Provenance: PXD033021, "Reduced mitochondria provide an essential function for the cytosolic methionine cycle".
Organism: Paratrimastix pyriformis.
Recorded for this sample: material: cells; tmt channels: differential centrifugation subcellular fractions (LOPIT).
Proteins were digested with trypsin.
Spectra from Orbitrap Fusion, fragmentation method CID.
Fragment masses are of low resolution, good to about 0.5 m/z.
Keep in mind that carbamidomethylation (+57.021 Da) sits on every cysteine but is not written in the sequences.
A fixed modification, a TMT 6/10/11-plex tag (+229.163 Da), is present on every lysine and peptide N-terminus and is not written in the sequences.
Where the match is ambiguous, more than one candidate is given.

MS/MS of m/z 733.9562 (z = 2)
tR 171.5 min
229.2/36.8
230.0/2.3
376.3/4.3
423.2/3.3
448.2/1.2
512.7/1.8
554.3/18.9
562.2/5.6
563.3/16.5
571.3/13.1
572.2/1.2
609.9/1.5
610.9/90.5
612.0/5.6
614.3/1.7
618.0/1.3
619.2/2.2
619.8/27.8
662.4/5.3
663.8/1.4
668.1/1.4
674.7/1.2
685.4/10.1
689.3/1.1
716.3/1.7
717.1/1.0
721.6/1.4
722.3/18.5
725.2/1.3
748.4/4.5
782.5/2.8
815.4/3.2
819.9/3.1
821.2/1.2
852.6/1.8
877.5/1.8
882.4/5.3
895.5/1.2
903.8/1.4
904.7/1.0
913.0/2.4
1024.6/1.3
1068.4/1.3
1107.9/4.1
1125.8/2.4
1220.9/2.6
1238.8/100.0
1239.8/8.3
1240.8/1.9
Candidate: VTLAAPLETLPL
Match confidence: 0.99
Other candidates: none in contention
Modifications: only the fixed ones
Elemental formula: C66[13C]4H120N13[15N]O19
Calculated mass: 1465.8959 Da
Error: +1.3 ppm
Neutral mass: 1465.898 Da
Matched peaks:
mz,ion
229.2,y2
1125.8,b9
1238.8,b10
554.3,y5-18
1107.9,b9-18
1220.9,b10-18
685.4,y6 or b5
1239.8,b10 isotope